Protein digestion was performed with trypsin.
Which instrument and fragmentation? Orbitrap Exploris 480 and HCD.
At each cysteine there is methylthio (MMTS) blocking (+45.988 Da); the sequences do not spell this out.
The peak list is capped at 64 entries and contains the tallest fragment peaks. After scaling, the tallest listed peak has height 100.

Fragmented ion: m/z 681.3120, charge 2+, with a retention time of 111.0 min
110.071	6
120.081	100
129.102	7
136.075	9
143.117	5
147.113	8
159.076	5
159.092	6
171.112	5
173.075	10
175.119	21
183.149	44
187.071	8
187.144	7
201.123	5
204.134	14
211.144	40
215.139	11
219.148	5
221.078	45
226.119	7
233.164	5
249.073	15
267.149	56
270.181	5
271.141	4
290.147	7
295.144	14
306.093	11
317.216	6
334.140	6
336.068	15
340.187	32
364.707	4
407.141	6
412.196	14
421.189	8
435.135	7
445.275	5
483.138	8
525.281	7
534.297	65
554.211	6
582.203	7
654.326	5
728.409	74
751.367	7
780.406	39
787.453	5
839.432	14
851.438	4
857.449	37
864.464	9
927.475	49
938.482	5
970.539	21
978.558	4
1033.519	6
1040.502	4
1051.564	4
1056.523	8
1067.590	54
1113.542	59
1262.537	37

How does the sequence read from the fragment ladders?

The precursor sits at m/z 681.3120 with charge 2+, so the neutral mass is 1360.609 Da.

y ladder from the C-terminus, baseline water + proton = 19.018:
y1 175.119: +156.101 = R
y2 290.147: +115.028 = D
y3 421.189: +131.042 = M
y? 780.406: +359.217 = an unassigned stretch
y? 927.475: +147.069 = F
y? 1056.523: +129.048 = E
y? 1113.542: +57.019 = G
y? 1262.537: +148.995 = C(+45.99)
Final y -> MH+: 99.08 = V

With a proton (1.007) as the starting point, the b ladder from the N-terminus reads:
b2 249.073: +248.066 = maybe C(+45.99) + V, or M(+15.99) + T; order not shown
b3 306.093: +57.020 = G
b4 435.135: +129.042 = E
b5 582.203: +147.068 = F

What the steps support is VCGEF[359.217 Da]MDR; they leave the rest open.

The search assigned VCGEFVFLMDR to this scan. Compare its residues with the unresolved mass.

VFL weighs 359.221, for the gap of 359.217.
The whole peptide comes to 1360.598 Da, against 1360.609 measured.

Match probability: 99%
Peak annotations: F immonium (120.081), y1+ (175.119), a2+ (221.078), b2+ (249.073), y2+ (290.147), b3+ (306.093), GEF internal (334.140), CGE internal (336.068), a4+ (407.141), y3+ (421.189), b4+ (435.135), CGEF internal (483.138), a5+ (554.211), b5+ (582.203), y6+ (780.406), y7+ (927.475), y8+ (1056.523), y9+ (1113.542), y10+ (1262.537)
Apparently also in the isolation window: FFPLEPWQIGK, 2+, precursor 681.37. Ions: y1+ (147.113), y2+ (204.134), b2+ (295.144), y3+ (317.216), y4+ (445.275), y6+ (728.409), y7+ (857.449), y8+ (970.539), y9+ (1067.590)